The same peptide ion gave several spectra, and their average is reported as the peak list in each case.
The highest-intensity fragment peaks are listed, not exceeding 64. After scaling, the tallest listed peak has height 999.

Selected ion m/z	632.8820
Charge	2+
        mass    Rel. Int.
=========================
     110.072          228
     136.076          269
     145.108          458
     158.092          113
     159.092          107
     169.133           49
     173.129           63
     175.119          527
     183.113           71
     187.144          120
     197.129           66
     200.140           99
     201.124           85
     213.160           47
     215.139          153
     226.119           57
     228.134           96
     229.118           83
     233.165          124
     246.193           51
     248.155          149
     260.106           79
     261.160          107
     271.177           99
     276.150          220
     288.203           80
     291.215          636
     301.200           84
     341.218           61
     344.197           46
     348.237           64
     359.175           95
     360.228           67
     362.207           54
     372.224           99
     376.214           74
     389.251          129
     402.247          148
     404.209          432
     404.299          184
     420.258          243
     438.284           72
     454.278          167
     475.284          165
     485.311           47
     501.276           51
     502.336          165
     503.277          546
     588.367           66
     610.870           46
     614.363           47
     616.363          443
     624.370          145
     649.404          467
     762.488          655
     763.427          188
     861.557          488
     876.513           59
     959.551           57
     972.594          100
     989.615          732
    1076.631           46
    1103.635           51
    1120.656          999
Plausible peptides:
1. (+144.10)-MQVLFITLR (confident)
Modified residues: an iTRAQ 4-plex tag on the N-terminus
Calculated monoisotopic mass: 1263.7495 Da
Intensity explained: 66%
Bonds covered: 8 of 8
Protein: High molecular weight rhoptry protein 2 (RhopH2, C0H571)
Protein positions: 1114-1122
Protein's organism: Plasmodium falciparum
Identified fragments:
* 145.108 = cleaved tag
* 158.092 = y1-NH3+
* 175.119 = y1+
* 187.144 = int(IT-CO)
* 197.129 = int(IT-H2O)
* 200.140 = int(QV-CO)
* 213.160 = int(VL)
* 215.139 = int(IT)
* 228.134 = int(QV)
* 233.165 = int(LF-CO)
* 248.155 = a1+
* 261.160 = int(LF)
* 271.177 = y2-NH3+
* 276.150 = b1+
* 288.203 = y2+
* 341.218 = int(QVL)
* 344.197 = int(FIT-H2O)
* 360.228 = int(VLF)
* 362.207 = int(FIT)
* 372.224 = y3-NH3+
* 376.214 = a2+
* 389.251 = y3+
* 404.209 = b2+
* 475.284 = a3+
* 485.311 = y4-NH3+
* 502.336 = y4+
* 503.277 = b3+
* 588.367 = a4+
* 616.363 = b4+
* 624.370 = parent-NH3++
* 649.404 = y5+
* 762.488 = y6+
* 763.427 = b5+
* 861.557 = y7+
* 876.513 = b6+
* 959.551 = b7-H2O+
* 972.594 = y8-NH3+
* 989.615 = y8+

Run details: Sample organism: Plasmodium falciparum. Fragmentation by HCD.